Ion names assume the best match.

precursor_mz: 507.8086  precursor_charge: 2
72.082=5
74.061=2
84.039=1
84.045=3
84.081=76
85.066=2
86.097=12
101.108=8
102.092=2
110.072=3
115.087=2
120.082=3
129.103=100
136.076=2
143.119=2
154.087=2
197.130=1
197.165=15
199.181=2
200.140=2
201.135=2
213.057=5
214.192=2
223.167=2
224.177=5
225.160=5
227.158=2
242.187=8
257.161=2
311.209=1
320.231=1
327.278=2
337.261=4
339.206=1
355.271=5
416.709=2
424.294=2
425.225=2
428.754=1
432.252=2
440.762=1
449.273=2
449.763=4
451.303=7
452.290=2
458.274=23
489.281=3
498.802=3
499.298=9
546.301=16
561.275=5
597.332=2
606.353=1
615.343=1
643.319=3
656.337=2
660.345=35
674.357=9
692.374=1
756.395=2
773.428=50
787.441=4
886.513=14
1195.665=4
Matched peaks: imm V = 72.082, imm Q-NH3 = 84.045, imm K-NH3 = 84.081, imm L/I = 86.097, a1 = 101.108, a2 = 214.192, b2-H2O = 224.177, b2-NH3 = 225.160, b2 = 242.187, y2-NH3 = 257.161, a3 = 327.278, b3-H2O = 337.261, b3 = 355.271, b8 2+ = 449.273, b4-H2O = 451.303, b4-NH3 = 452.290, y4 = 489.281, precursor-H2O 2+ = 498.802, precursor-NH3 2+ = 499.298, y5 = 546.301, y6-NH3 = 643.319, y6 = 660.345, y7-NH3 = 756.395, y7 = 773.428, y8 = 886.513
Suggested sequence: KLLNGSQRV
Assignment confidence: 99%
Monoisotopic mass: 1013.5982 Da | Matched intensity: 57% | Cleavages seen: 6 of 8 | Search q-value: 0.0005 | Protein match: Prolyl 3-hydroxylase 1 (P3H1, Q32P28) | Organism: Homo sapiens

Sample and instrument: The sample was prepared from Homo sapiens. Conditions of this sample: extract: MHC class I immunoprecipitated peptides. No protease was used to prepare these peptides. The mass spectrometer used for acquisition was orbitrap.